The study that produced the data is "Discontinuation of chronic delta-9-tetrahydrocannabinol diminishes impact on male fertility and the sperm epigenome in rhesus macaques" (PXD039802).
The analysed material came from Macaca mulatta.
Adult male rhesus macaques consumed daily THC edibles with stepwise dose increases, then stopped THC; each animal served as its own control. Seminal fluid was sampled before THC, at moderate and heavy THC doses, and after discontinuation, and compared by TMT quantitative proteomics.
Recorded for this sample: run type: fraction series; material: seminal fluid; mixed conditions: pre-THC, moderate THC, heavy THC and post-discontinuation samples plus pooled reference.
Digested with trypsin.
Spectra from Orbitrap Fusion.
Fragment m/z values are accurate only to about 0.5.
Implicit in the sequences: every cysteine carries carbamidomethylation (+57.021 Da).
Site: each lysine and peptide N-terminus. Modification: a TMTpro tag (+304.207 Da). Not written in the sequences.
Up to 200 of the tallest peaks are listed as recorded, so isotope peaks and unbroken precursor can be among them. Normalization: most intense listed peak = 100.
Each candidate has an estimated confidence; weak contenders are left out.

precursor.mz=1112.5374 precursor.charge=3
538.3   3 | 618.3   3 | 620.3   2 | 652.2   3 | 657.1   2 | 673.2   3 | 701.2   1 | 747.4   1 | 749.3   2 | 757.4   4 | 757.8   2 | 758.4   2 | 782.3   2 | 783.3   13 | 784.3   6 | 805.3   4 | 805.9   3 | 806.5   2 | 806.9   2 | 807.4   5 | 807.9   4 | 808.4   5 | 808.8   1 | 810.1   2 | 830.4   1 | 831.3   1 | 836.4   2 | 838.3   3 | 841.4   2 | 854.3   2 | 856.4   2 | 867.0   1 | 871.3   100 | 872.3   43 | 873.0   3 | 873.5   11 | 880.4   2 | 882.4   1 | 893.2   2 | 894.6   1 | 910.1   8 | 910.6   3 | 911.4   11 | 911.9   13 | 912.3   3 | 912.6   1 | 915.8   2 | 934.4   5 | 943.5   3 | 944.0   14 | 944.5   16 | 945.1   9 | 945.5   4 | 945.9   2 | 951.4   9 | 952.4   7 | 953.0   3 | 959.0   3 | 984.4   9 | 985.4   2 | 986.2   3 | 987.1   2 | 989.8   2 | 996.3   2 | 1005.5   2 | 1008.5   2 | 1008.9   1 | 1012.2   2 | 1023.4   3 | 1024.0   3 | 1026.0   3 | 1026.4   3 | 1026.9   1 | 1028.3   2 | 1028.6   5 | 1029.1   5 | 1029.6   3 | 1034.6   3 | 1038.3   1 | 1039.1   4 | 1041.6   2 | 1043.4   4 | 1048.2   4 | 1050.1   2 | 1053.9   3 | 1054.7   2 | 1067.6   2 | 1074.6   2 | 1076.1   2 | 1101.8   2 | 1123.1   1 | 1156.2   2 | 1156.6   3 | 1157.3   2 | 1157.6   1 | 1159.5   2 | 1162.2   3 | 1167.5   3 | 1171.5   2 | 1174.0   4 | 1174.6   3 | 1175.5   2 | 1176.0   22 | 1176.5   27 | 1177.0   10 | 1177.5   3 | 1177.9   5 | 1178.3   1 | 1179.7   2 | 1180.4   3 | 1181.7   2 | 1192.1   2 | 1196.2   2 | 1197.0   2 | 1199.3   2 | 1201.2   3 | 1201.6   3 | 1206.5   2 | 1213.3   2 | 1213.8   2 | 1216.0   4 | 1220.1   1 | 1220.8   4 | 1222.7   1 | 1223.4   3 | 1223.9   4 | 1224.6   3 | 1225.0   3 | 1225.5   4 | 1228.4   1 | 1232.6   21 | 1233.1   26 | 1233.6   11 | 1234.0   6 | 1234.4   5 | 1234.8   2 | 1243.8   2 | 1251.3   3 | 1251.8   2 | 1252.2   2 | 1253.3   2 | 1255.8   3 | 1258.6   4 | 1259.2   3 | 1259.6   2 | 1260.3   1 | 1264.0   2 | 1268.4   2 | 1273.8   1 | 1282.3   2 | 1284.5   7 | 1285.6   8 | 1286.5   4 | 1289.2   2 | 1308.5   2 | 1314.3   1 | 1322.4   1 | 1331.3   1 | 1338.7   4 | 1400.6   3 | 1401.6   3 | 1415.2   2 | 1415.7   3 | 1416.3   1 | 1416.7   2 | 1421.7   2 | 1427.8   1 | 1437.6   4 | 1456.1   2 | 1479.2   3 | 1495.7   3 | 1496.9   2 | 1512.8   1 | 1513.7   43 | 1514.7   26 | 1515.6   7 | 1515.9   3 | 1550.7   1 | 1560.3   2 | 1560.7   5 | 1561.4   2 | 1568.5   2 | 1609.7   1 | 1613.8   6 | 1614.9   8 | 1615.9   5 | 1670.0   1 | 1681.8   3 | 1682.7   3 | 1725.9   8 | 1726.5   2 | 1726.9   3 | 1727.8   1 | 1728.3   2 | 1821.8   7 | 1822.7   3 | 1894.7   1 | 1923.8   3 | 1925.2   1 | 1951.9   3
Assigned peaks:
ion	m/z
y7	871.3
y8	984.4
y10	1284.5
y13++	805.3
y15	1821.8
y15++	911.4
b3	620.3
b4	783.3
b6	1043.4
b7	1156.6
b8	1285.6
b9	1400.6
b10	1513.7
b12	1725.9
b14	1951.9
b17++	1176.5
b18++	1233.1
b4 isotope	784.3
y7 isotope	872.3
y8 isotope	985.4
b8 isotope	1286.5
b9 isotope	1401.6
b10 isotope	1514.7
Putative IDs:
- DSLYPYLEDIPDPEVNWIPCNNPNR selected as M+1 [probable]
PTMs: only the fixed ones
Calculated monoisotopic mass: 3333.5937 Da
Bond coverage: 12 of 24